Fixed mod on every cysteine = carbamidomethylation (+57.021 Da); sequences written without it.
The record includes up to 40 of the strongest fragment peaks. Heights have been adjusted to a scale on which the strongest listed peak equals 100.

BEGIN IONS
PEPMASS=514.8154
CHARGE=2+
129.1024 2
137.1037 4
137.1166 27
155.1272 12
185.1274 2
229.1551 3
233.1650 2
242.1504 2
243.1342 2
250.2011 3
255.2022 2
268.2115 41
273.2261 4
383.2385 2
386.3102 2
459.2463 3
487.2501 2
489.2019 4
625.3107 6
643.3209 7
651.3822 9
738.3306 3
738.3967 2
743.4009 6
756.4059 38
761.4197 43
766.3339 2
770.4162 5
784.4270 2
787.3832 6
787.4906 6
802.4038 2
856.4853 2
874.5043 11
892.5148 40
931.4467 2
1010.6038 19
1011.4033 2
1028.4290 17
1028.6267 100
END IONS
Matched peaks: 1028.6267 (parent); 761.4197 (b(6)); 268.2115 (y(2)); 892.5148 (y(7)); 756.4059 (y(6)); 137.1166 (y(1)-H2O); 155.1272 (y(1)); 874.5043 (b(7)); 643.3209 (y(5)); 625.3107 (y(5)-H2O); 273.2261 (b(2)); 489.2019 (int LEMD); 250.2011 (y(2)-H2O); 386.3102 (b(3)); 738.3967 (y(6)-H2O); 243.1342 (int LE); 383.2385 (y(3))
Rank 1: K[Label:13C(6)15N(2)]K[Label:13C(6)15N(2)]LEMDLK[Label:13C(6)15N(2)] [0.99]
PTMs: a heavy SILAC label on K1, a heavy SILAC label on K2 and a heavy SILAC label on K8; Chemical formula: C26[13C]18H81N5[15N]6O13S; Theoretical neutral mass: 1027.6162 Da; Cleavages seen: 6 of 7; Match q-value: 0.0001; Protein: Myosin-9 (MYH9, P35579); Residues: 1613-1620; Protein's organism: Homo sapiens; Measured neutral mass: 1027.616 Da; Order taken from the database: E4-M5

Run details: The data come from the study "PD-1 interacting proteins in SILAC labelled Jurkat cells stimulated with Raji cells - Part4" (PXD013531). Taxonomy: Homo sapiens. Conditions of this sample: strain: Jurkat T cells with heavy-labelled Raji B cells; material: PD-1-OST affinity-purified complexes from cell lysate; extract: Strep-Tactin affinity purification. The sample was digested using trypsin. Instrument of acquisition: Orbitrap Fusion Lumos. Fragment peaks have been charge-reduced to 1+ wherever their charge could be determined.